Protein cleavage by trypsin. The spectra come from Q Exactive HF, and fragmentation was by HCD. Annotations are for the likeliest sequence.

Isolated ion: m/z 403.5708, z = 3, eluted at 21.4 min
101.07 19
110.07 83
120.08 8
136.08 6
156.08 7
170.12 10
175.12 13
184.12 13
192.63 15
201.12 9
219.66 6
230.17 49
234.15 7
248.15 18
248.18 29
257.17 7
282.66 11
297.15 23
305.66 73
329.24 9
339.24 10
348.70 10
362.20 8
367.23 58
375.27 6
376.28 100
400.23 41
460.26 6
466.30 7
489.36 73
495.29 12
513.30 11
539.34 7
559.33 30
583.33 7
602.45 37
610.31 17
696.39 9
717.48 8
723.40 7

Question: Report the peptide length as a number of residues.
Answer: The peptide has 9 residues.

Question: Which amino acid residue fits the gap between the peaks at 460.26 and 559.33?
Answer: Observed 99.07, residue mass 99.07, matched to valine (V).

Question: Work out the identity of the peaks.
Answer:
| m/z | ion |
|---|---|
| 110.07 | immonium H |
| 230.17 | tag ion |
| 400.23 | y4 |
| 559.33 | b3 |
| 175.12 | y1 |
| 348.70 | b4^2 |
| 696.39 | b4 |
| 460.26 | b2 |

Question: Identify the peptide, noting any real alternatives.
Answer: (tmt)-ETVHIPGAR
Est. probability: 0.95
Other candidates: nothing close

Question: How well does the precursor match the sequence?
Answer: The deviation from the calculated m/z of 403.5698 is +2.4 ppm.

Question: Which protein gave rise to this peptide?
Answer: HECT domain E3 ubiquitin protein ligase 4 (Hectd4, A0A8I5ZZM0), residues 1167 to 1175.